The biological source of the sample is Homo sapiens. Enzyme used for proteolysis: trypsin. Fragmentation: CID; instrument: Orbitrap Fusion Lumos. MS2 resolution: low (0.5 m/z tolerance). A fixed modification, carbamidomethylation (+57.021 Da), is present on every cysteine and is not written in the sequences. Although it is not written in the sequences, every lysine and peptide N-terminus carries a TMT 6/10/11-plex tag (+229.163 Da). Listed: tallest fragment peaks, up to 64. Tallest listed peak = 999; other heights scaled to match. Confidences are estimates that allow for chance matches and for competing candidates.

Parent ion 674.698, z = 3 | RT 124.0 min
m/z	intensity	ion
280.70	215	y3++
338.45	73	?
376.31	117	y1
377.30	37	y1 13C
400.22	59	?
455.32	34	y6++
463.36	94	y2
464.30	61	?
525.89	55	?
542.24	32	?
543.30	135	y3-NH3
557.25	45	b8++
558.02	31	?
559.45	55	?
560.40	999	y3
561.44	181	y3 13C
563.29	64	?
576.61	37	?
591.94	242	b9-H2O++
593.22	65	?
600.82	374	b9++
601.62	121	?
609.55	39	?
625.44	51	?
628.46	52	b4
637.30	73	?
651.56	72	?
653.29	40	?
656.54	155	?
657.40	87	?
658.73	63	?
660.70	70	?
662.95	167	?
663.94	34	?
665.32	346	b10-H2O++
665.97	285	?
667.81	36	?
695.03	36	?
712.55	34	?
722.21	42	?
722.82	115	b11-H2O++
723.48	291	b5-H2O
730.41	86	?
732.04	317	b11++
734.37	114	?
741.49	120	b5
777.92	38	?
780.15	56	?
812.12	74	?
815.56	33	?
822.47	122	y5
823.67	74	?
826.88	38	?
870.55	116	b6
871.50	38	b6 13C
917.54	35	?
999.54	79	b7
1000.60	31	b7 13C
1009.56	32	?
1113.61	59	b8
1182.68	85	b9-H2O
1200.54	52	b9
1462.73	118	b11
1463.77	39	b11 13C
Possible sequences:
- LDGLLEENSFDPSK [0.99]
Monoisotopic mass: 2021.0723 Da | Bonds covered: 9 of 13 | Neutral mass: 2021.072 Da